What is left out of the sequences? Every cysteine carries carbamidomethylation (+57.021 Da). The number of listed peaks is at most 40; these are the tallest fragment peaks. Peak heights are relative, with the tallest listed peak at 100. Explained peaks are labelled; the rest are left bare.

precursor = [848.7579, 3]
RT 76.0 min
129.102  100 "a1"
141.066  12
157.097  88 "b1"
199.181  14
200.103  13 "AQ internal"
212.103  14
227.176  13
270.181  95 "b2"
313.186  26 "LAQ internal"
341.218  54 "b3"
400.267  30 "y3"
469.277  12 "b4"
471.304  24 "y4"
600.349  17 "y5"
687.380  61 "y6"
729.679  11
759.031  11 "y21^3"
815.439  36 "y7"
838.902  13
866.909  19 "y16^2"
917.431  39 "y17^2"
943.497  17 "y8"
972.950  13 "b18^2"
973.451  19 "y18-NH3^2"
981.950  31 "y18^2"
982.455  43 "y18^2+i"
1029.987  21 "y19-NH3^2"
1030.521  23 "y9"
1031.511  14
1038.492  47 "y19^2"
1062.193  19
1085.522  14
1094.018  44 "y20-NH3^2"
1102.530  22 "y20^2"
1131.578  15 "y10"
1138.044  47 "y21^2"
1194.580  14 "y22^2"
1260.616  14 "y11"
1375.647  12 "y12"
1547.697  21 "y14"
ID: (carb)-ILAQLETGKGDDETSQQSEAPRK - 0.90
Mods: carbamylation on the N-terminus
Elemental formula: C104H174N32O42
Theoretical neutral mass: 2543.2463 Da
Error: +2.2 ppm
Intensity explained: 89%
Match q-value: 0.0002
Protein match: U5 small nuclear ribonucleoprotein 200 kDa helicase (LOC113505650, A0A7E5WTU0)
Order not fixed by the main ion series: G8-K9, G10-D11, P21-K23

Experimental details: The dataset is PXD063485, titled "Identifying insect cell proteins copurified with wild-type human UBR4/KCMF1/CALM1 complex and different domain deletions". Species: Trichoplusia ni. The sample: strain: High Five cells; material: purified recombinant human UBR4/KCMF1/CALM1 complex with copurified insect proteins; extract: HisTrap affinity and size-exclusion purification. Protease used: trypsin. The fragmentation method was HCD, and the measurements were made on Orbitrap Exploris 480.